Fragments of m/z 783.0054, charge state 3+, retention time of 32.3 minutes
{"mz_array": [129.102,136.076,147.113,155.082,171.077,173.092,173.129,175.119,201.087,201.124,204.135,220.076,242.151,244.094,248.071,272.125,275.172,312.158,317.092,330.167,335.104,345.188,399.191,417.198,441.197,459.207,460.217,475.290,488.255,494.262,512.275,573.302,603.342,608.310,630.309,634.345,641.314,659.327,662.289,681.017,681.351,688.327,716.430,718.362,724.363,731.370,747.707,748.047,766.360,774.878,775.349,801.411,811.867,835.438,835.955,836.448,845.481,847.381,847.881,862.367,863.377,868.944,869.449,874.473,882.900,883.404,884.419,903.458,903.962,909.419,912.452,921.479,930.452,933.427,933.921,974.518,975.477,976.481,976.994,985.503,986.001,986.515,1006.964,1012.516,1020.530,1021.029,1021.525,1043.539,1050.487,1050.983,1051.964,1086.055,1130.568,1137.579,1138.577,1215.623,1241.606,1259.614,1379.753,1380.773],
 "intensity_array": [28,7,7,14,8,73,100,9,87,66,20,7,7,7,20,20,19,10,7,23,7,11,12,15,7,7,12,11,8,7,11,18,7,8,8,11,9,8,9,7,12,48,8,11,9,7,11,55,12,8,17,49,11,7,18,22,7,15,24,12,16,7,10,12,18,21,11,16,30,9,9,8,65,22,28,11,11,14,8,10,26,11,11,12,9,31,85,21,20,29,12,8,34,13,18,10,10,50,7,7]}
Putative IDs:
1. SC[+57.0215]SFTAAC[+57.0215]C[+57.0215]SH[+57.0215]FSSVLAQNR (low)
What each peak is: 175.119 = y1 | 488.255 = y4 | 874.473 = y8 | 1021.525 = y9 | 1215.623 = y10 | 608.310 = y10^2+ | 811.867 = y13^2+ | 847.381 = y14^2+ | 882.900 = y15^2+ | 933.427 = y16^2+ | 1006.964 = y17^2+ | 1050.487 = y18^2+ | 248.071 = b2 | 335.104 = b3 | 317.092 = b3-H2O | 220.076 = a2 | 847.881 = y14^2+ iso1 | 883.404 = y15^2+ iso1 | 933.921 = y16^2+ iso1 | 1050.983 = y18^2+ iso1

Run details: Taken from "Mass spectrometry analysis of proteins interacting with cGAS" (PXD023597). The sample was prepared from Homo sapiens. The study looks for proteins that associate with the DNA sensor cGAS. HEK293A cells expressing SFB-tagged cGAS or an empty vector, infected with HSV-1 or mock-infected, were used for S-protein pull-down followed by mass spectrometry. PCBP2 was then followed up as a negative regulator of cGAS activity. Conditions of this sample: strain: HEK293A; material: cell lysate immunoprecipitate; extract: S-protein agarose pull-down, SDS-PAGE gel slices, trypsin digest. Protease: trypsin. The instrument was LTQ Orbitrap Elite, and the fragmentation method was HCD.